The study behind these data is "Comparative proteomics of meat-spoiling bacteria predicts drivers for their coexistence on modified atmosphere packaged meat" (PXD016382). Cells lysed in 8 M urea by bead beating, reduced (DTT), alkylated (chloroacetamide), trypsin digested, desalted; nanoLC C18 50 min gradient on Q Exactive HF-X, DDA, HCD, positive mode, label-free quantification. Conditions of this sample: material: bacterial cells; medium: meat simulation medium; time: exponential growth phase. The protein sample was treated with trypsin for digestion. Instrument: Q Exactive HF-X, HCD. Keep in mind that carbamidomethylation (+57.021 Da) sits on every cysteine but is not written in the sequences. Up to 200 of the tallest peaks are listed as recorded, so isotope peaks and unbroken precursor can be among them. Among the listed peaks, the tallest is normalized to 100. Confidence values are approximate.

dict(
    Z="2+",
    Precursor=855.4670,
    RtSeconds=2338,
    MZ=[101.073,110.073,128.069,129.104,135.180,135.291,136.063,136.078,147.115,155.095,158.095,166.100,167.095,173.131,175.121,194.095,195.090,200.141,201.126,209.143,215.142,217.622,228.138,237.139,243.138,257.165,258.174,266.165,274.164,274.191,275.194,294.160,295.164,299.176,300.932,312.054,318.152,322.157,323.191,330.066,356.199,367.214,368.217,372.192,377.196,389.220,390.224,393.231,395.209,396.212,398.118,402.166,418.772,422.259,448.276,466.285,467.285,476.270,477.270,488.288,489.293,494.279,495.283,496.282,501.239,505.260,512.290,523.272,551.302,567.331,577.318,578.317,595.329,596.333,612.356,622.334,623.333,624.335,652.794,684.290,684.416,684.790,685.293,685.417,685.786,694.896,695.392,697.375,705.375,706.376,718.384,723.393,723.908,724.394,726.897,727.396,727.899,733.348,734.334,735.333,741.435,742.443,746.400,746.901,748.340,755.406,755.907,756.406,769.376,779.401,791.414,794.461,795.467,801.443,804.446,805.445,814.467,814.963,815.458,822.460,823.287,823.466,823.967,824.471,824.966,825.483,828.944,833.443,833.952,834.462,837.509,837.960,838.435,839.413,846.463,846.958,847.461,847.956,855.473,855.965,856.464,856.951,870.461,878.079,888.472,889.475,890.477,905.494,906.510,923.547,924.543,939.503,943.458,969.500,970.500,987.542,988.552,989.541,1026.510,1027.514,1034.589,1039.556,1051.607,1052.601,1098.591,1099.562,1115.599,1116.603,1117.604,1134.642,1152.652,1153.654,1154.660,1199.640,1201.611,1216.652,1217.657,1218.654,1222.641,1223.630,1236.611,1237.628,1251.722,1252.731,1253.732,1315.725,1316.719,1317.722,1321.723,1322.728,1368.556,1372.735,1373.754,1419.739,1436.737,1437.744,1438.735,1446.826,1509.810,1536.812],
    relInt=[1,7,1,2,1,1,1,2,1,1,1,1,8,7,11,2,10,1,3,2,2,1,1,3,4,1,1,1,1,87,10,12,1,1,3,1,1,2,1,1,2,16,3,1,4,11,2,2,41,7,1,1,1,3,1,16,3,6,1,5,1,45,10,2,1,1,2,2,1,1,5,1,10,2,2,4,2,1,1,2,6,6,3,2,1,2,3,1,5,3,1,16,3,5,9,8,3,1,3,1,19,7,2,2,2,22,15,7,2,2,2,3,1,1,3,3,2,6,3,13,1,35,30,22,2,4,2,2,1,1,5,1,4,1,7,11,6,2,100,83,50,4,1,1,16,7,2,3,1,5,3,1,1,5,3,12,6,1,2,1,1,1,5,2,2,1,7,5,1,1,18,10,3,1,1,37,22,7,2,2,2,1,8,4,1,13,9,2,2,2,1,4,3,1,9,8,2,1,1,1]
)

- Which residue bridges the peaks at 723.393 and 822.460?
  The gap amounts to 99.067; the matching residue is valine (V) at residue mass 99.068.

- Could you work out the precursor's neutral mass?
  With 1.00728 as the proton mass, (m/z − 1.00728) × 2 = 1708.919 Da.

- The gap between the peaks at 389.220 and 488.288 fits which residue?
  The observed gap, 99.068, agrees with the residue mass of valine (V), 99.068.

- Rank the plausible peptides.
  TVGHVTQVM(ox)GPVVDVR - almost certain

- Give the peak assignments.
  101.073 (imm(Q)) | 110.073 (imm(H)) | 158.095 (y1-NH3) | 167.095 (internal GH-CO) | 173.131 (a2) | 175.121 (y1) | 195.090 (internal GH) | 200.141 (internal QV-CO) | 201.126 (b2) | 209.143 (internal HV-CO) | 228.138 (internal QV) | 237.139 (internal HV) | 257.165 (y2-NH3) | 274.191 (y2) | 275.194 (y2 M+1) | 294.160 (internal VGH) | 295.164 (internal VGH M+1) | 367.214 (a4) | 368.217 (a4 M+1) | 372.192 (y3-NH3) | 377.196 (b4-H2O) | 389.220 (y3) | 390.224 (y3 M+1) | 393.231 (internal VGHV) | 395.209 (b4) | 396.212 (b4 M+1) | 466.285 (a5) | 467.285 (a5 M+1) | 476.270 (b5-H2O) | 477.270 (b5-H2O M+1) | 488.288 (y4) | 489.293 (y4 M+1) | 494.279 (b5) | 495.283 (b5 M+1) | 496.282 (b5 M+2) | 567.331 (a6) | 577.318 (b6-H2O) | 578.317 (b6-H2O M+1) | 595.329 (b6) | 596.333 (b6 M+1) | 684.416 (y6) | 685.417 (y6 M+1) | 694.896 (y13-CH4SO 2+) | 695.392 (a7) | 705.375 (b7-H2O) | 706.376 (b7-H2O M+1) | 718.384 (y13-NH3 2+) | 723.393 (b7) | 724.394 (b7 M+1) | 726.897 (y13 2+) | 727.396 (y13 2+ M+1) | 727.899 (y13 2+ M+2) | 741.435 (y7) | 742.443 (y7 M+1) | 746.400 (y14-H2O 2+) | 746.901 (y14-H2O 2+ M+1) | 755.406 (y14 2+) | 755.907 (y14 2+ M+1) | 756.406 (y14 2+ M+2) | 794.461 (a8) | 795.467 (a8 M+1) | 804.446 (b8-H2O) | 822.460 (b8) | 823.466 (prec-CH4SO 2+) | 823.967 (prec-CH4SO 2+ M+1) | 824.471 (y8-CH4SO) | 846.463 (prec-H2O 2+) | 846.958 (prec-NH3 2+) | 847.461 (prec-NH3 2+ M+1) | 847.956 (prec-NH3 2+ M+2) | 870.461 (y8-H2O) | 888.472 (y8) | 889.475 (y8 M+1) | 890.477 (y8 M+2) | 905.494 (b9-CH4SO) | 923.547 (y9-CH4SO) | 924.543 (y9-CH4SO M+1) | 969.500 (b9) | 970.500 (b9 M+1) | 987.542 (y9) | 988.552 (y9 M+1) | 1026.510 (b10) | 1027.514 (b10 M+1) | 1051.607 (y10-CH4SO) | 1052.601 (y10-CH4SO M+1) | 1115.599 (y10) | 1116.603 (y10 M+1) | 1117.604 (y10 M+2) | 1152.652 (y11-CH4SO) | 1153.654 (y11-CH4SO M+1) | 1154.660 (y11-CH4SO M+2) | 1216.652 (y11) | 1217.657 (y11 M+1) | 1218.654 (y11 M+2) | 1222.641 (b12) | 1251.722 (y12-CH4SO) | 1252.731 (y12-CH4SO M+1) | 1253.732 (y12-CH4SO M+2) | 1315.725 (y12) | 1316.719 (y12 M+1) | 1317.722 (y12 M+2) | 1321.723 (b13) | 1322.728 (b13 M+1) | 1372.735 (b14-CH4SO) | 1436.737 (b14) | 1437.744 (b14 M+1) | 1438.735 (b14 M+2) | 1509.810 (y14)

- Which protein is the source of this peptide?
  ATP synthase subunit beta (atpD, A0A2X0QPK8, Brochothrix thermosphacta), residues 12 to 27.

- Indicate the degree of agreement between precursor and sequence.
  A theoretical m/z of 855.4538 puts the error at +15.4 ppm.

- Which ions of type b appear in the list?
  b2, b4, b5, b6, b7, b8, b9, b10, b12, b13 and b14.